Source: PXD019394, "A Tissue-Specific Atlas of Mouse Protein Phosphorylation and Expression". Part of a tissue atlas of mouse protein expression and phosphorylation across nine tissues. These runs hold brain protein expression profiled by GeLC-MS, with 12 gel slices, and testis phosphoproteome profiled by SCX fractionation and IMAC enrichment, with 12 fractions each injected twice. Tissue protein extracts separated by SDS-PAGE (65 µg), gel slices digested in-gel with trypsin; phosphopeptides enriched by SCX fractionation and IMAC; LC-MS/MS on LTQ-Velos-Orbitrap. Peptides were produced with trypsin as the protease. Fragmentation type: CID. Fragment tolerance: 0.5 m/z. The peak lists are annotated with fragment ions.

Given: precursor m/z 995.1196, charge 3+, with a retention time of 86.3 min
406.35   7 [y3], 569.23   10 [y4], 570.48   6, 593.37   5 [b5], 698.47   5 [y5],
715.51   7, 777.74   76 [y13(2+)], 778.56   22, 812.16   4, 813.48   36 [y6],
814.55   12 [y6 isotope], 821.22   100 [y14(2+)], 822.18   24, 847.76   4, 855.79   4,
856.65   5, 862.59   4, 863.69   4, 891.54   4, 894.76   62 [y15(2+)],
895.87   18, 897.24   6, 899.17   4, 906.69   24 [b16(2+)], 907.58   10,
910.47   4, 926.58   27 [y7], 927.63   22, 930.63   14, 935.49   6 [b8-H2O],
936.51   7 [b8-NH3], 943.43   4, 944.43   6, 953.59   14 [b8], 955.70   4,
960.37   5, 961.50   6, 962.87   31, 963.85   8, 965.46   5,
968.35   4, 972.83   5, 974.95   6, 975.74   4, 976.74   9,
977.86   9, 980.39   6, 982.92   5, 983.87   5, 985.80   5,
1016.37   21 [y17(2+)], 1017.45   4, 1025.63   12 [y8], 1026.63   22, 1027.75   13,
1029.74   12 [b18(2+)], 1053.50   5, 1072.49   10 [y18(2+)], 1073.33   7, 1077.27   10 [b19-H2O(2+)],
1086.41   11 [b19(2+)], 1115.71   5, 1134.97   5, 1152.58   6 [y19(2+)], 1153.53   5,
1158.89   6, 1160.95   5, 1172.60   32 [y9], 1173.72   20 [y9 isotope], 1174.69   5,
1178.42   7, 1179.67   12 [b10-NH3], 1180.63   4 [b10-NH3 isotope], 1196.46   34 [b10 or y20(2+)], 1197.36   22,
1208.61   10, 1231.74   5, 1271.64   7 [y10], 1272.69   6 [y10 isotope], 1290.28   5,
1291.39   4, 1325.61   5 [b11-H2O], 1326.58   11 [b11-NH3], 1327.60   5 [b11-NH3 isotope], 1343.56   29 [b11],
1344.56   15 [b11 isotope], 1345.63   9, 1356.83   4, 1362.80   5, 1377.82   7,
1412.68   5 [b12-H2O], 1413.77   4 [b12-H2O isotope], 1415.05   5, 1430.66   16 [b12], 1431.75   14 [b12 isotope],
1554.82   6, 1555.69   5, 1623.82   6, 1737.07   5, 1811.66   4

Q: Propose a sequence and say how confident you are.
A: LNDSYSC[Carbamidomethyl]LGWFSPGQVFVLDEYC[Carbamidomethyl]AR (confident)

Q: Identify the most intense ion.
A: m/z 821.22 is due to y14(2+), that is, the last 14 residues (SPGQVFVLDEYCAR), charge 2+.

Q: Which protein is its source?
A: Calcium-dependent secretion activator 1 (Cadps, Q80TJ1), residues 696 to 720; number of other genes with the same peptide: 1.

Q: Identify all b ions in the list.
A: b5, b8, b11, b12, b16, b18 and b19.